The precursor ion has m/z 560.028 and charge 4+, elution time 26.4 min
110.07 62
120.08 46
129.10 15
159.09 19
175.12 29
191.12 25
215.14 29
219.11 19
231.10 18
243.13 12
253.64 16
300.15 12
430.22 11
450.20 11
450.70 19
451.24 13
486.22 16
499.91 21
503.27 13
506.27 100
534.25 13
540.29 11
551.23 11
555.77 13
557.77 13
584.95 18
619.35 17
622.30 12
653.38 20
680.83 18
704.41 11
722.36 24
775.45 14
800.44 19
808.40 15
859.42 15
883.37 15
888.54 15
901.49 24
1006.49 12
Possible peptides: {"ELLEHAASGHSVFHCLPAYR": "90%"}
Mods: none
Formula: C100H149N29O28S
Protein: Ornithine carbamoyltransferase (arcB, B2UML6)
Location: 246-265
Protein's organism: Akkermansia muciniphila
Neutral mass: 2236.083 Da
Ion assignments:
y4: 506.27
imm. H: 110.07
imm. F: 120.08
a2: 215.14
y1: 175.12
y6: 722.36
b13-H2O 2+: 680.83
y16 3+: 584.95
y5: 619.35
y4 2+: 253.64
y7: 859.42
y15 2+: 808.40
b11-H2O 2+: 557.77
prec-NH3 4+: 555.77
b2: 243.13
y8: 1006.49
y7 2+: 430.22

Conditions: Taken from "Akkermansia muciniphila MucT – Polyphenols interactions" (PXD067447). Origin (species): Akkermansia muciniphila ATCC BAA-835. Sample conditions: strain: MucT (ATCC BAA-835); material: cells; medium: basal medium; treatment: vehicle control; time: 21 h. Proteolysis was carried out with trypsin. MS/MS on Orbitrap Exploris 480, fragmentation by HCD.